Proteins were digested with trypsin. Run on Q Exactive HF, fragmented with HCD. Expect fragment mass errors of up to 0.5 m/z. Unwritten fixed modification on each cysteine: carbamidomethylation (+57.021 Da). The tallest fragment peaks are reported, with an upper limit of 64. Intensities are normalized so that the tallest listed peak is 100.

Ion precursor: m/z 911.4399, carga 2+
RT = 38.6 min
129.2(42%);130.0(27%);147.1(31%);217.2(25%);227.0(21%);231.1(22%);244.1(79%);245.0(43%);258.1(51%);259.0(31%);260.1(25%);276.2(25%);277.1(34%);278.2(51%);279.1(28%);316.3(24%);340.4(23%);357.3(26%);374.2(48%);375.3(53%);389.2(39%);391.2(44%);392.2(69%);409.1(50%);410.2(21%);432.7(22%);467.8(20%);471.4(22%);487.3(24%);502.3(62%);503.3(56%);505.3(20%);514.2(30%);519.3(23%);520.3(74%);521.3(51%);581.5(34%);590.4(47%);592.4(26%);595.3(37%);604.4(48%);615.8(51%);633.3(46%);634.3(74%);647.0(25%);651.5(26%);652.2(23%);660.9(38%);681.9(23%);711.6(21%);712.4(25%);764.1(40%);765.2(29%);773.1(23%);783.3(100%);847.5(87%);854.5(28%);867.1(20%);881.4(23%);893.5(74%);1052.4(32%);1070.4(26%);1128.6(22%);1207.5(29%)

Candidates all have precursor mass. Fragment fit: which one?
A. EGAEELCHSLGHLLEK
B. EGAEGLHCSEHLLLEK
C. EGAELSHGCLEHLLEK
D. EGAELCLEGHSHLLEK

EGAEGLHCSEHLLLEK, choice B.

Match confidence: 0.99
Interpreted peaks: y1-H2O (129.2) | y1 (147.1) | b3 (258.1) | y2 (276.2) | y3 (389.2) | b9 2+ (471.4) | y4 (502.3) | b11 2+ (604.4) | y10 2+ (633.3) | b12 2+ (660.9) | b8 (854.5) | y7 (881.4) | b10-H2O (1052.4) | b10 (1070.4) | y9 (1128.6) | b11 (1207.5)